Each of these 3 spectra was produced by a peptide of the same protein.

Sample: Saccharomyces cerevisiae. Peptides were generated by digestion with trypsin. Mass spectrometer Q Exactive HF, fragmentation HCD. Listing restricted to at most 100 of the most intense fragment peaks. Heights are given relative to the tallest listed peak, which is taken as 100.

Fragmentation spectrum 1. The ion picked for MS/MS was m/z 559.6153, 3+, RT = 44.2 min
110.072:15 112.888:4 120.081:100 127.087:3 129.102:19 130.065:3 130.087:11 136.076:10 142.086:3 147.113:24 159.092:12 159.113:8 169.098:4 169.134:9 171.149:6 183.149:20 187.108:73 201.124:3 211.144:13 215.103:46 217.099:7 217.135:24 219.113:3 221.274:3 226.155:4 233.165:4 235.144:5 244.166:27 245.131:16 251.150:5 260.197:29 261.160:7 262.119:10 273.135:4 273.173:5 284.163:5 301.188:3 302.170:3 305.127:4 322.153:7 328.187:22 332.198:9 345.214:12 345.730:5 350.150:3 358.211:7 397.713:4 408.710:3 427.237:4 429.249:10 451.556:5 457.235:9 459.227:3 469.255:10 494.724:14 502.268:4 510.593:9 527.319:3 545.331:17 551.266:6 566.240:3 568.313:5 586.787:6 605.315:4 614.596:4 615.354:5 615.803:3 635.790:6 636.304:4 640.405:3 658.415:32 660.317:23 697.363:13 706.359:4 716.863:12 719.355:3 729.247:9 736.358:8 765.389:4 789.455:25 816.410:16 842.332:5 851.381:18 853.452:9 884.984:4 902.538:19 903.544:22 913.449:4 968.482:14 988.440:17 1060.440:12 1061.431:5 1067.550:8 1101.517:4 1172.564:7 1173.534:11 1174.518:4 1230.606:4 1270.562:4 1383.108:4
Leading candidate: FPLFAIHDMTEDLK
Reliability: 0.99
Marked peaks: 120.08 (imm(F)) | 260.20 (y2) | 217.14 (a2) | 147.11 (y1) | 660.32 (y11^2) | 129.10 (y1-H2O) | 851.38 (y7) | 988.44 (y8) | 245.13 (b2) | 110.07 (imm(H)) | 494.72 (y8^2) | 716.86 (y12^2) | 130.09 (y1-NH3) | 469.26 (internal FAIH) | 429.25 (internal PLFA) | 332.20 (internal LFA) | 510.59 (y13^3) | 736.36 (y6) | 1172.56 (y10) | 358.21 (b3) | 551.27 (y9^2) | 586.79 (y10^2) | 605.32 (y5) | 1101.52 (y9) | 765.39 (y13^2)

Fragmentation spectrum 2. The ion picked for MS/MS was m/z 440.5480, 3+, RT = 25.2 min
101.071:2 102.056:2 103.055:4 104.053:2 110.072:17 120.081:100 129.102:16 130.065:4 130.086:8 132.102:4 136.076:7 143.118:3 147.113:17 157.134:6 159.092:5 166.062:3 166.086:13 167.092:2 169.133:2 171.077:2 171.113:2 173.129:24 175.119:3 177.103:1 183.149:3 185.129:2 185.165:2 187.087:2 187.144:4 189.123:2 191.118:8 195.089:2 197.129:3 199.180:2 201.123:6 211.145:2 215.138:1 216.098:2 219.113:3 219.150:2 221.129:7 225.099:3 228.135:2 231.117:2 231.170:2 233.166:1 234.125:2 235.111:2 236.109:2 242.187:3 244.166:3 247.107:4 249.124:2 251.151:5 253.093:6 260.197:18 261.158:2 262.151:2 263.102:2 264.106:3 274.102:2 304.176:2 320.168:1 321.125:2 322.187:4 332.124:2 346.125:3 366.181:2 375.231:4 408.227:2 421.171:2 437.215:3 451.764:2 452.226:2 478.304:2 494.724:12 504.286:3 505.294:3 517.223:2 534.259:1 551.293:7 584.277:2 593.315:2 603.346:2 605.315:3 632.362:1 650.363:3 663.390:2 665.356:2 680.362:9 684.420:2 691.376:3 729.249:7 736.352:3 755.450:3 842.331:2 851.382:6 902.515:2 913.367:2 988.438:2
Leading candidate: FAIHDMTEDLK
Reliability: 0.99
Marked peaks: 120.08 (imm(F)) | 260.20 (y2) | 147.11 (y1) | 110.07 (imm(H)) | 129.10 (y1-H2O) | 494.72 (y8^2) | 130.09 (y1-NH3) | 191.12 (a2) | 253.09 (internal HD) | 157.13 (internal AI-CO) | 851.38 (y7) | 251.15 (internal IH) | 322.19 (internal AIH) | 605.32 (y5) | 437.22 (internal AIHD) | 225.10 (internal HD-CO) | 736.35 (y6) | 346.13 (internal TED) | 219.11 (b2) | 242.19 (y2-H2O) | 185.13 (internal AI) | 104.05 (imm(M)) | 988.44 (y8) | 102.06 (imm(E)) | 584.28 (b5)

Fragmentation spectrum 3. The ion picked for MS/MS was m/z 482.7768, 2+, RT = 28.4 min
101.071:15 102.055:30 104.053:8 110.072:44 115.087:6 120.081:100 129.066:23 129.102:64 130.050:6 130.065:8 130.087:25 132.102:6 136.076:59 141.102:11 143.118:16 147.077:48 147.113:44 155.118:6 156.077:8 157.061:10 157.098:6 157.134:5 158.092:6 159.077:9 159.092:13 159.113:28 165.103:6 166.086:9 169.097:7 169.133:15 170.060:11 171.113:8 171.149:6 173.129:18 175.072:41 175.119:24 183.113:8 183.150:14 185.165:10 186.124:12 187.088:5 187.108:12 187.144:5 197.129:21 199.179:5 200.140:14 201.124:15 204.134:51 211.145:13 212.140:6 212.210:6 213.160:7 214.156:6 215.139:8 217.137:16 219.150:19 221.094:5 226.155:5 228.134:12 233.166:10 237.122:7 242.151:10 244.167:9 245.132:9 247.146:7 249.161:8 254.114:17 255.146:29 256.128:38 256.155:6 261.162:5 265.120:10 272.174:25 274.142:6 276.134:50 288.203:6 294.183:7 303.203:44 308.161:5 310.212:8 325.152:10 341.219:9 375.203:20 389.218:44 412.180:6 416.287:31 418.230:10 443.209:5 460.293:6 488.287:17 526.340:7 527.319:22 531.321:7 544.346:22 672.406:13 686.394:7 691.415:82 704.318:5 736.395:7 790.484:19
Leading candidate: SSVFQLVGK
Reliability: 0.99
Marked peaks: 120.08 (imm(F)) | 691.42 (y6) | 129.10 (y1-H2O) | 204.13 (y2) | 147.08 (a2) | 147.11 (y1) | 303.20 (y3) | 389.22 (internal FQL) | 175.07 (b2) | 256.13 (b3-H2O) | 416.29 (y4) | 130.09 (y1-NH3) | 544.35 (y5) | 527.32 (y5-NH3) | 375.20 (internal VFQ) | 790.48 (y7) | 488.29 (internal VFQL) | 101.07 (imm(Q)) | 186.12 (y2-H2O) | 187.11 (y2-NH3) | 157.06 (b2-H2O) | 341.22 (internal QLV) | 274.14 (b3)

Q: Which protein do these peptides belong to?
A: Protein disulfide-isomerase (PDI1, P17967).

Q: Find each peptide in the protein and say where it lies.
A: FPLFAIHDMTEDLK (311-324), FAIHDMTEDLK (314-324), SSVFQLVGK (376-384).

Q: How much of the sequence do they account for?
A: 4% of the sequence (23 out of 522 residues).